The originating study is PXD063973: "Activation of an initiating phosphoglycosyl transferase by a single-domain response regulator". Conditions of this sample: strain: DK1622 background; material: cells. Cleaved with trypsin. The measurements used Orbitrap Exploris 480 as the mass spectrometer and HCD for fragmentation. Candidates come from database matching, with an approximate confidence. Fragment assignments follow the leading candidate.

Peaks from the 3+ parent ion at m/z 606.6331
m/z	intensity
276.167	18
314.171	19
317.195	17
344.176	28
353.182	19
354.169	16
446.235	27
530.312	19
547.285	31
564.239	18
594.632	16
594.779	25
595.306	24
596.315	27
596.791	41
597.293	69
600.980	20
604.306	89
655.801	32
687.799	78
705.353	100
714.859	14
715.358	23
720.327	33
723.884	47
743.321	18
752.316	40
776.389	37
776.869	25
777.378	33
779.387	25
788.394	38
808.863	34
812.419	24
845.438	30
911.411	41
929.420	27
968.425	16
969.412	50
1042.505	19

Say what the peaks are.
y3: 317.20
y4: 446.24
y5: 547.29
y6: 604.31
y7: 705.35
y7++: 353.18
y8: 776.39
y15++: 788.39
b8: 929.42
b9: 1042.51
y14-H2O++: 714.86
y14-NH3++: 715.36
y15-H2O++: 779.39
b3-H2O: 354.17
b8-H2O: 911.41

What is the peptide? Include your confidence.
ELEQADKDLATGTEAAR
Match probability: 99%

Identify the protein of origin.
Uncharacterized protein (MXAN_4101, Q1D4Z4), residues 39 to 55.

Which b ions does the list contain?
b8 and b9.

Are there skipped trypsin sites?
1, on the C-terminal side of K7.

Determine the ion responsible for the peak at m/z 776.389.
Assignment for m/z 776.389: y8, i.e. the last 8 residues (ATGTEAAR), charge 1+.